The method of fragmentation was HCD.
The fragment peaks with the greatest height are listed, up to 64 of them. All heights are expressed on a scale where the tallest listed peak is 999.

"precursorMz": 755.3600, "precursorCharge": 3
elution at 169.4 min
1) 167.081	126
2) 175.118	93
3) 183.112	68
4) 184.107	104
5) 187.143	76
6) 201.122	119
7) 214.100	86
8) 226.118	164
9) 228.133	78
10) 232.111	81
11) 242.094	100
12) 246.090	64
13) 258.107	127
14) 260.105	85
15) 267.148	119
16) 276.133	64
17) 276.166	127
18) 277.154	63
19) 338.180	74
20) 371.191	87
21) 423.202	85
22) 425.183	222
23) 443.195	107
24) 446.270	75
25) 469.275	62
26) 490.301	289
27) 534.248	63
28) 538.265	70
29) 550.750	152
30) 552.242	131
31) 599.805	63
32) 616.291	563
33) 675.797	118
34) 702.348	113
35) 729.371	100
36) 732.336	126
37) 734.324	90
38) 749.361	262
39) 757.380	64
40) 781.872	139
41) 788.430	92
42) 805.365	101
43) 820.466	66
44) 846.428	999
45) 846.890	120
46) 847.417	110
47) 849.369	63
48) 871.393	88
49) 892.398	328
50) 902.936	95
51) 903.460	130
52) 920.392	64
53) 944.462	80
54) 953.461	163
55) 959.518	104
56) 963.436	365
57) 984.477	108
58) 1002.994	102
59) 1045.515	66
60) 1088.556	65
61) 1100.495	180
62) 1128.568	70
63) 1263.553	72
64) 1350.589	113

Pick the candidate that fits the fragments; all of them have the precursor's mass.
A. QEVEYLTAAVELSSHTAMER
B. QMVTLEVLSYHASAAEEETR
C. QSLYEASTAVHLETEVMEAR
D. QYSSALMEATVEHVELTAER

B, that is, QMVTLEVLSYHASAAEEETR.

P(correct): 0.90
Peak labels: y1 = 175.12, a2 = 232.11, b2-H2O = 242.09, b2 = 260.11, y2 = 276.17, b4-NH3 = 443.20, y4 = 534.25, y10^2+ = 550.75, y12^2+ = 675.80, b6 = 702.35, y13^2+ = 732.34, y6 = 734.32, precursor-H2O^3+ = 749.36, y14^2+ = 781.87, y7 = 805.37, y8 = 892.40, y16^2+ = 902.94, y17-H2O^2+ = 944.46, y17^2+ = 953.46, y9 = 963.44, y18^2+ = 1002.99, y10 = 1100.50, y11 = 1263.55, y12 = 1350.59